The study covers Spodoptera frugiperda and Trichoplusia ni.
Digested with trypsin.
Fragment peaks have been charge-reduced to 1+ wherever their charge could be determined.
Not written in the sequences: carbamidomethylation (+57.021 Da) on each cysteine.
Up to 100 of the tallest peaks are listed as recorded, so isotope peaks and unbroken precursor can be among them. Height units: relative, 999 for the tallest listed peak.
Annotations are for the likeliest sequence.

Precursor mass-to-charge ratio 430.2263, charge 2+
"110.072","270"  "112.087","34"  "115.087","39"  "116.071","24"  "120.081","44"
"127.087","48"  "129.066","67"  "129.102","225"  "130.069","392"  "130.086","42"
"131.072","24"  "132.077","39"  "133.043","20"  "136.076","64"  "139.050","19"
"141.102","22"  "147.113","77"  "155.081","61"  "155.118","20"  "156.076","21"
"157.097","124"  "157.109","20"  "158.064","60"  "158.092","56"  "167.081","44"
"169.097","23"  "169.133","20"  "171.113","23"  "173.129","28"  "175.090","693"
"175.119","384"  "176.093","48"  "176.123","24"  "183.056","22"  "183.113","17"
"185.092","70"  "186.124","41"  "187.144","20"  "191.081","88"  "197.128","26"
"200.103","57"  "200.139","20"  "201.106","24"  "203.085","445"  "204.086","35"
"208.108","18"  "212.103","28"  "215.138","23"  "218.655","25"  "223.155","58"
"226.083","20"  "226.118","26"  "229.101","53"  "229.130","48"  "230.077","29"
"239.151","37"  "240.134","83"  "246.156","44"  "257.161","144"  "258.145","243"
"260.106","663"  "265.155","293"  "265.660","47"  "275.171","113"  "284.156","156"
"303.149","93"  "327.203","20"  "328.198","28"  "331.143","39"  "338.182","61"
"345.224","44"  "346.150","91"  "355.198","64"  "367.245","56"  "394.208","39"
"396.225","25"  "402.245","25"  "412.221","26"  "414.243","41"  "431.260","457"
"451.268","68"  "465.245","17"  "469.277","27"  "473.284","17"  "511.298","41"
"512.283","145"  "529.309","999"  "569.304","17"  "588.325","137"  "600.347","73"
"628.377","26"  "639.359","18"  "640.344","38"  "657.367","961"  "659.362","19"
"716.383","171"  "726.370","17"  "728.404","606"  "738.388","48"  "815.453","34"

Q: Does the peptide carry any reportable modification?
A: Negative.

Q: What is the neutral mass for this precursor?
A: It comes to 858.438 Da, via (m/z − 1.00728) × 2.

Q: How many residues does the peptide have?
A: Length: 9 residues.

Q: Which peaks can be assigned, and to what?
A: 112.087 -> Imm-R-NH3 | 129.066 -> internal-AG | 141.102 -> internal-AP-CO | 157.097 -> internal-PS-CO | 157.109 -> y1-H2O | 158.092 -> y1-NH3 | 167.081 -> internal-PS-H2O | 169.097 -> internal-AP | 171.113 -> internal-VA | 175.090 -> a2 | 175.119 -> y1 | 176.093 -> a2 iso1 | 176.123 -> y1 iso1 | 185.092 -> internal-PS | 200.103 -> internal-AGA | 203.085 -> b2 | 204.086 -> b2 iso1 | 226.118 -> internal-GAP | 229.130 -> y2-NH3 | 240.134 -> internal-SVA-H2O | 246.156 -> y2 | 258.145 -> internal-SVA | 260.106 -> b3 | 265.155 -> y5^2 | 265.660 -> y5^2 iso1 | 303.149 -> a4 | 328.198 -> y3-NH3 | 331.143 -> b4 | 345.224 -> y3 | 355.198 -> internal-APSV | 414.243 -> y4-H2O | 511.298 -> y5-H2O | 512.283 -> y5-NH3 | 529.309 -> y5 | 600.347 -> y6 | 639.359 -> y7-H2O | 640.344 -> y7-NH3 | 657.367 -> y7 | 728.404 -> y8

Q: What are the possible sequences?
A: MAGAPSVAR
Est. probability: 99%

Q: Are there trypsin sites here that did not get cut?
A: No missed cleavages.

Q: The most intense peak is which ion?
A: m/z 529.309 is labelled y5, which refers to the last 5 residues (PSVAR), charge 1+.

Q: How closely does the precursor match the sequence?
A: -0.1 ppm, based on a calculated m/z of 430.2264.

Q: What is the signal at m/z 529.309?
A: The ion y5 accounts for m/z 529.309: the last 5 residues (PSVAR), charge 1+.